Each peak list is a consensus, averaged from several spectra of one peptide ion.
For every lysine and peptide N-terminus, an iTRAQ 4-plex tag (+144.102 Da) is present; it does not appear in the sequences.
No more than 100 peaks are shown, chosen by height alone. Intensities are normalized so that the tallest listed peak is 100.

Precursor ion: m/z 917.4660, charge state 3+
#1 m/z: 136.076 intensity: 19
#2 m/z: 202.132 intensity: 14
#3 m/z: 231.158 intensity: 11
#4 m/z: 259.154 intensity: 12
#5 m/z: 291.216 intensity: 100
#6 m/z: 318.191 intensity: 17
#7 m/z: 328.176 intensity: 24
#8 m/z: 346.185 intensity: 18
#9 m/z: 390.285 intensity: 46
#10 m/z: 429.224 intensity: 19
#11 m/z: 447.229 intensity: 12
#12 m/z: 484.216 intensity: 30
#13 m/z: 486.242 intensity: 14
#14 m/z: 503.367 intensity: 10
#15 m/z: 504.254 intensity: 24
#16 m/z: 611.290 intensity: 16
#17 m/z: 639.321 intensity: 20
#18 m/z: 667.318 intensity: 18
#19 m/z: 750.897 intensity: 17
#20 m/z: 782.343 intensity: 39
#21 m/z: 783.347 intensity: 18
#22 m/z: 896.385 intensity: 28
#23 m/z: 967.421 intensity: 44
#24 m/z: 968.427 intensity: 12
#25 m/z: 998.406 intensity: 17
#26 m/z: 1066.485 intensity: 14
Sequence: GGSTGYDNAVALPAGGRGDEEELVK [99%]
Modified residues: only the fixed ones; Taxon: Arabidopsis thaliana
Annotation:
* 291.216 = y1
* 390.285 = y2
* 967.421 = b9
* 782.343 = b7
* 896.385 = b8
* 504.254 = b5
* 328.176 = b3-H2O
* 639.321 = a6
* 136.076 = imm. Y
* 429.224 = b4-H2O
* 346.185 = b3
* 667.318 = b6
* 783.347 = b7 13C
* 750.897 = y13++
* 318.191 = a3
* 1066.485 = b10
* 202.132 = b1
* 486.242 = b5-H2O
* 259.154 = b2
* 968.427 = b9 13C
* 447.229 = b4
* 231.158 = a2
* 503.367 = y3

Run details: The origin of the sample is Arabidopsis thaliana. Precursor fragmentation: HCD.